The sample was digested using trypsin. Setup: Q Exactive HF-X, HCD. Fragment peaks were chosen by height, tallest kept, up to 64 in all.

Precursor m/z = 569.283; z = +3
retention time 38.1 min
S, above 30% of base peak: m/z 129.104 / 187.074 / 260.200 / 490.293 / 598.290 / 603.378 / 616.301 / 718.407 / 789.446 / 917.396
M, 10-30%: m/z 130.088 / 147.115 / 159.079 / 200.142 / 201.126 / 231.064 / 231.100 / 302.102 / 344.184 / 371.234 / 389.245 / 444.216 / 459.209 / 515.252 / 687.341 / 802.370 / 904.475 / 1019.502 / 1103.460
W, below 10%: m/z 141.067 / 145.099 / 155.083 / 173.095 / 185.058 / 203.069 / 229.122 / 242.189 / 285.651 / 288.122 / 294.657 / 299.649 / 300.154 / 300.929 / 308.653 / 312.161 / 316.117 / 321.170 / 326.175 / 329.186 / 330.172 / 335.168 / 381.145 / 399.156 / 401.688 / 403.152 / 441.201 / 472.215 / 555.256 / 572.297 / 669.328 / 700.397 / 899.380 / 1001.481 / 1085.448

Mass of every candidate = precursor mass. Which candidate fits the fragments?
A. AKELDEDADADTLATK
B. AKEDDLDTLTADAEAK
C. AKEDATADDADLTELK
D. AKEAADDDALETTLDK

The peptide is AKEDATADDADLTELK (C). Counting the matched b and y ions gives 3 for A, 5 for B, 20 for C and 3 for D.

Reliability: 99%
Ions assigned: 129.104: y1-H2O | 130.088: y1-NH3 | 145.099: internal AT-CO | 147.115: y1 | 155.083: internal AT-H2O | 159.079: internal DA-CO | 173.095: internal AT | 187.074: internal DA | 200.142: b2 | 201.126: internal DL-CO | 203.069: internal DD-CO | 229.122: internal DL | 231.064: internal DD | 231.100: internal TE | 242.189: y2-H2O | 260.200: y2 | 288.122: internal DAT | 299.649: b6-H2O²⁺ | 302.102: internal ADD | 308.653: b6²⁺ | 312.161: b3-NH3 | 316.117: internal EDA | 326.175: internal LTE-H2O | 329.186: b3 | 330.172: internal DLT | 335.168: b7-H2O²⁺ | 344.184: internal LTE | 371.234: y3-H2O | 389.245: y3 | 401.688: b8²⁺ | 403.152: internal TADD | 444.216: b4 | 490.293: y4 | 515.252: b5 | 598.290: b6-H2O | 603.378: y5 | 616.301: b6 | 669.328: b7-H2O | 687.341: b7 | 700.397: y6-H2O | 718.407: y6 | 789.446: y7 | 802.370: b8 | 899.380: b9-H2O | 904.475: y8 | 917.396: b9 | 1019.502: y9 | 1085.448: b11-H2O | 1103.460: b11